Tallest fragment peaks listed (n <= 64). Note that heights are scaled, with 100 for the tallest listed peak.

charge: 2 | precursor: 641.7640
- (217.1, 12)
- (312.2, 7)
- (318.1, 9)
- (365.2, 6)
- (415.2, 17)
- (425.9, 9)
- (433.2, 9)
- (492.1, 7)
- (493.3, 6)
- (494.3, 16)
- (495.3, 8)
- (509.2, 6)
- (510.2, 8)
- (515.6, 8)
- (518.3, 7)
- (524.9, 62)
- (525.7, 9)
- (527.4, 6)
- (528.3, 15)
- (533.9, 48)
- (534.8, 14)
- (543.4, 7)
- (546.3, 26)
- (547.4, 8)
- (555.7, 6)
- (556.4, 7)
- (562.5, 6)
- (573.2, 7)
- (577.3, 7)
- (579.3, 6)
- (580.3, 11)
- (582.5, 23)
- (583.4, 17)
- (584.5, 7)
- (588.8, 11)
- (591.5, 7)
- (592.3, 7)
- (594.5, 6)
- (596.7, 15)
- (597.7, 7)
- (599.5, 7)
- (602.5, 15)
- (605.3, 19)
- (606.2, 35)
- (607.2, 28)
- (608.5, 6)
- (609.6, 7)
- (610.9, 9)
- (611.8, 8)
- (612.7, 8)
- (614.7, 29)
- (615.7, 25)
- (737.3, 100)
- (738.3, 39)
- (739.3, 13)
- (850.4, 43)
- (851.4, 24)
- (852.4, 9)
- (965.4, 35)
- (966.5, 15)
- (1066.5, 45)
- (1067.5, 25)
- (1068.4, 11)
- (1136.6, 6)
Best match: TDTDLY[Phospho]EFAK (0.99)
Error: -2.5 ppm
Explained intensity: 55%
Bonds covered: 6 of 9
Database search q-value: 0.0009
Protein's organism: Homo sapiens
Measured neutral mass: 1281.513 Da
Ion assignments: 217.1 is b2; 318.1 is b3; 365.2 is y3; 415.2 is b4-H2O; 425.9 is y6 2+; 433.2 is b4; 494.3 is y4; 518.3 is a5; 524.9 is y8-H2O 2+; 528.3 is b5-H2O; 533.9 is y8 2+; 546.3 is b5; 547.4 is b5 isotope; 737.3 is y5; 738.3 is y5 isotope; 850.4 is y6; 851.4 is y6 isotope; 965.4 is y7; 966.5 is y7 isotope; 1066.5 is y8; 1067.5 is y8 isotope

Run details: The biological source of the sample is Homo sapiens. Conditions of this sample: strain: HEK293 SHP2 knockout; material: cells; genotype: SHP2 C459S/D425A substrate-trapping mutant; treatment: EGF; extract: global, PT66 phosphotyrosine antibody and PolyMAC enrichment. Digestion protease: trypsin. The instrument in this experiment was LTQ Orbitrap Velos; ions were fragmented by CID. Fragment tolerance: 0.5 m/z.